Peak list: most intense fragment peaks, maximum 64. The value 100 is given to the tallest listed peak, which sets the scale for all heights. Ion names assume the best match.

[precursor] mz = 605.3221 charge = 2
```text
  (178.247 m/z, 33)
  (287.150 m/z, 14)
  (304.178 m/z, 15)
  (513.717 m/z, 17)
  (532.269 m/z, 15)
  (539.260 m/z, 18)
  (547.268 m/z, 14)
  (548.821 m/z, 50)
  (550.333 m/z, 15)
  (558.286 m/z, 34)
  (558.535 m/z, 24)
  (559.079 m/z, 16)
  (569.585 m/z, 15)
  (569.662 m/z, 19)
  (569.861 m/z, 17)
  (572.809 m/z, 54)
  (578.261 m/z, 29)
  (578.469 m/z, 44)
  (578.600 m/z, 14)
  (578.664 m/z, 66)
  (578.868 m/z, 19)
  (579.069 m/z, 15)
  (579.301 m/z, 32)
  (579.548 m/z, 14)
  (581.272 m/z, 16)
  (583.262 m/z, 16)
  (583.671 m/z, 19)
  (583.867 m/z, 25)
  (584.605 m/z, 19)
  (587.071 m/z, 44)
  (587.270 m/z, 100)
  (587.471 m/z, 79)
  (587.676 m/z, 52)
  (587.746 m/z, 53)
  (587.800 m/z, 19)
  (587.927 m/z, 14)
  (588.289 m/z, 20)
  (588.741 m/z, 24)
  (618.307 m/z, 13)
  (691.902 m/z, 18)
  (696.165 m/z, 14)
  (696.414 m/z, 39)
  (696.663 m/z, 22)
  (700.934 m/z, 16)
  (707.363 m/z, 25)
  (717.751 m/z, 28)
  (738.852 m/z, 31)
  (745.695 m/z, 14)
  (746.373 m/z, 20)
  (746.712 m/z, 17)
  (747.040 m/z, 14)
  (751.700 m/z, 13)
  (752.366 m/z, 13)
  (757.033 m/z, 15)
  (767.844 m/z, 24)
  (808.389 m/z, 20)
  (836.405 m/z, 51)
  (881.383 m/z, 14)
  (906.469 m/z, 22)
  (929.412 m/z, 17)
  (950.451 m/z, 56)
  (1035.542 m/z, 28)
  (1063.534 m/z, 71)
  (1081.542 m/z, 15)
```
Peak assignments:
906.469  y7
304.178  b2 +FR
579.301  b4 +FQ
707.363  b5 +Q
836.405  b6 +E
950.451  b7 +N
1063.534  b8 +L
532.269  b8^2+
287.150  b2-NH3
1035.542  a8
Candidate: FRFQQENLK (0.99)
Modifications: none
Chemical formula: C55H84N16O15
Precursor error: -0.5 ppm
Explained intensity: 19%
Bonds covered: 6 of 8
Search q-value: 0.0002
Protein match: Phosphoinositide 3-kinase adapter protein 1 (PIK3AP1, Q6ZUJ8)
Location: 643-651
Taxon: Homo sapiens
Measured neutral mass: 1208.630 Da
Order taken from the database: F1-R2, F3-Q4

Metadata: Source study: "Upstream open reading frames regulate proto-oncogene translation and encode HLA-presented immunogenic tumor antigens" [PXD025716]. Sample source (organism): Homo sapiens. Experimental condition: material: CD34-enriched hematopoietic progenitor cells from mobilized blood; clinical group: benign (no hematological malignancy); extract: HLA class I peptides (W6/32 immunoaffinity); method: nano-LC-MS/MS, Orbitrap Fusion Lumos, CID, positive. Digestion: none; peptides measured without protease treatment. Precursors were fragmented using CID.